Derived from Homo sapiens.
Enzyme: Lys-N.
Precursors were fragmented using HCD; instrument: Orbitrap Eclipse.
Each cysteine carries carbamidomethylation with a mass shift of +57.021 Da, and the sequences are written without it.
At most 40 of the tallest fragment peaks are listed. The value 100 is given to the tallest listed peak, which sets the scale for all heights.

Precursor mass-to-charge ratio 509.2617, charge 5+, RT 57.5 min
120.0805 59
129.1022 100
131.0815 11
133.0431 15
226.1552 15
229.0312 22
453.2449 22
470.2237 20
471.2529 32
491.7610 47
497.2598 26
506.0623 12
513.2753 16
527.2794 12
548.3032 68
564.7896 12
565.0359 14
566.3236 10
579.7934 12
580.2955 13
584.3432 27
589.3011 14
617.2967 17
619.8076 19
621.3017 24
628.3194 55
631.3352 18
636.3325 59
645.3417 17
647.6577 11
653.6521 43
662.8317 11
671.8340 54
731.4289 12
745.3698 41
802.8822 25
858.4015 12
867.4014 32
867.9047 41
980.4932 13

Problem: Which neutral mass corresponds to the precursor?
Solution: It is 2541.272 Da, since (m/z − 1.00728) × 5 gives that value.

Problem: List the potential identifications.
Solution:
#1 KSAPSIPKEN(+0.98)FSCLTRLDHNRA (99%)

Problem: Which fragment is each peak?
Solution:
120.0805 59 F immonium
129.1022 100 unassigned
131.0815 11 unassigned
133.0431 15 C(cam) immonium
226.1552 15 int(PK)
229.0312 22 unassigned
453.2449 22 b5-H2O+
470.2237 20 int(PKEN(+0.98))
471.2529 32 b5+
491.7610 47 y8++
497.2598 26 y4+
506.0623 12 unassigned
513.2753 16 unassigned
527.2794 12 b10++
548.3032 68 y9++
564.7896 12 unassigned
565.0359 14 unassigned
566.3236 10 b6-H2O+
579.7934 12 unassigned
580.2955 13 unassigned
584.3432 27 b6+
589.3011 14 unassigned
617.2967 17 unassigned
619.8076 19 y10-NH3++
621.3017 24 y15+++
628.3194 55 y10++
631.3352 18 unassigned
636.3325 59 unassigned
645.3417 17 unassigned
647.6577 11 unassigned
653.6521 43 y16+++
662.8317 11 y11-H2O++
671.8340 54 y11++
731.4289 12 unassigned
745.3698 41 y12++
802.8822 25 y13++
858.4015 12 y14-H2O++
867.4014 32 y14++
867.9047 41 y14++ iso1
980.4932 13 unassigned

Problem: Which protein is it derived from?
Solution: Malate dehydrogenase, cytoplasmic (MDH1, P40925), residues 142 to 163.

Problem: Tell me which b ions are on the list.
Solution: b5, b6 and b10.